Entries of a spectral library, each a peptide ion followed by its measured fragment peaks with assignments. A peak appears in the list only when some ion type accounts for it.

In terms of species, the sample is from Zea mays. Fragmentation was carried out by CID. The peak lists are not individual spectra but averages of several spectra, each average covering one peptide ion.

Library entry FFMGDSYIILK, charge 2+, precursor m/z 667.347
260.192 9 y2
267.144 48 a2
295.138 21 b2
364.181 8 SYI internal
373.275 18 y3
423.144 9 GDSY internal
479.205 5 DSYI internal
486.356 8 y4
649.420 7 y5
736.451 20 y6
851.474 10 y7
908.496 100 y8
1039.534 86 y9
1186.607 10 y10
Match confidence: high

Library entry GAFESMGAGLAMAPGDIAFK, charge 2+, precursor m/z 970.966
365.212 9 y3
405.170 8 b4
474.191 8 b5-H2O
478.294 8 y4
492.200 11 b5
605.230 12 b6-H2O
680.260 13 b7
723.306 9 a8
733.288 14 b8-H2O
747.392 100 y7
751.297 34 b8
808.320 16 b9
818.429 53 y8
893.404 8 a10
903.390 9 b10-H2O
921.400 36 b10
949.469 43 y9
961.945 14 prec-H2O++
992.438 24 b11
1020.504 51 y10
1123.479 15 b12
1133.584 10 y11
1190.609 29 y12
1194.513 16 b13
1261.646 8 y13
1318.667 19 y14
Match confidence: high

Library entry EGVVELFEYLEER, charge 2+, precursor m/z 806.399
229.116 10 VE internal
258.140 4 a3
286.134 33 b3
304.155 6 y2
357.206 11 a4
367.191 13 b4-H2O
385.202 17 b4
433.195 17 y3
486.250 10 a5
496.231 22 b5-H2O
514.243 30 b5
546.279 19 y4
599.328 9 a6
609.314 15 b6-H2O
627.326 25 b6
663.821 7 y10++
709.340 44 y5
746.397 6 a7
774.393 9 b7
838.382 60 y6
903.431 7 b8
985.449 100 y7
1098.532 59 y8
1209.570 4 y9-H2O
1227.574 46 y9
1326.643 16 y10
Match confidence: high

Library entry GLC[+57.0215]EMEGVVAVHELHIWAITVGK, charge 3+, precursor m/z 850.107
303.144 18 a3
331.140 19 b3
404.244 16 y4
421.113 20 C[+57.0215]EM internal
460.175 39 b4
550.155 31 C[+57.0215]EME internal
563.224 20 a5
588.357 16 y6
591.223 20 b5
692.266 15 a6
702.241 15 b6-H2O
702.382 28 y12++
720.253 24 b6
774.435 33 y7
777.281 15 b7
787.435 41 y14++
793.390 99 y21+++
836.972 26 y15++
870.475 17 y8-NH3
886.504 18 y16++
887.519 25 y8
915.008 100 y17++
979.528 55 y18++
980.033 81 y18++ 13C
1024.586 31 y9
1045.047 57 y19++
1045.553 79 y19++ 13C
1109.569 52 y20++
Match confidence: high

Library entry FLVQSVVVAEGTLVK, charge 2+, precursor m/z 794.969
233.160 19 a2
261.154 33 b2
360.222 20 b3
488.278 16 b4
517.327 20 y5
547.320 8 a5
557.299 18 b5-H2O
558.294 10 b5-H2O 13C
575.311 16 b5
606.345 16 y12-H2O++
615.351 11 y12++
646.369 31 y6
656.368 31 b6-H2O
664.885 8 y13++
674.376 14 b6
717.404 61 y7
755.435 5 b7-H2O
773.446 14 b7
786.453 7 prec-NH3++
816.470 71 y8
872.509 6 b8
915.538 100 y9
1014.607 40 y10
1101.637 68 y11
1229.696 30 y12
1328.768 10 y13
Match confidence: high